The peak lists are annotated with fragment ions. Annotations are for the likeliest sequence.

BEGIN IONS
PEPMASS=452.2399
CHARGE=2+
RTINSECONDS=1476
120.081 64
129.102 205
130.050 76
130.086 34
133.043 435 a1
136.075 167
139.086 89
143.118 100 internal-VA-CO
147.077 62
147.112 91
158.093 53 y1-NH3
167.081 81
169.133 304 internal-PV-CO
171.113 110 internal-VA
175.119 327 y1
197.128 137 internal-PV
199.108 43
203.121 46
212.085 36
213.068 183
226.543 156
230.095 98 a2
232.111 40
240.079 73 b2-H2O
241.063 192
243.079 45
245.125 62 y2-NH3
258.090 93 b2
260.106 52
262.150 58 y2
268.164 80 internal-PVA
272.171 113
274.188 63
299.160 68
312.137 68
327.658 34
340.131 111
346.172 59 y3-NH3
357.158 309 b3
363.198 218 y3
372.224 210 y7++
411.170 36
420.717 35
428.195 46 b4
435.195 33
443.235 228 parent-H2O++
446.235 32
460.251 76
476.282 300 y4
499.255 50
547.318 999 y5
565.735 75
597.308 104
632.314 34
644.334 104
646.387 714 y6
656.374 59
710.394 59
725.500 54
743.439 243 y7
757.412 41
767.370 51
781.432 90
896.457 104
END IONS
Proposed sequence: C(cam)PVALTSR 99%
Modified residues: carbamidomethylation on C1 | Elemental formula: C37H66N12O12S | Theoretical neutral mass: 902.4644 Da | Precursor error: +1.0 ppm | Intensity explained: 62% | Cleavages seen: 7 of 7 | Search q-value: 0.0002 | Source protein: Phosphate butyryltransferase (CBS1_01035, A0ABX5QPS2) | Residues: 270-277 | Species: Fervidobacterium changbaicum | Precursor neutral mass: 902.465 Da | Residues whose order the peaks leave open: none
Probably mixed in: VC(cam)PTNAIHGEVR [z=3] - b2 (260.106) | y2 (274.188) | y4 (460.251) | y5 (597.308) | y6 (710.394) | y7 (781.432)

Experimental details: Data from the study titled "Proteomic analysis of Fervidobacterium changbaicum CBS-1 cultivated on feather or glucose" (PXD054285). The sample was taken from Fervidobacterium changbaicum. The sample: strain: CBS-1; genome: CP026721. enzyme=trypsin. Data were collected on Orbitrap Exploris 480.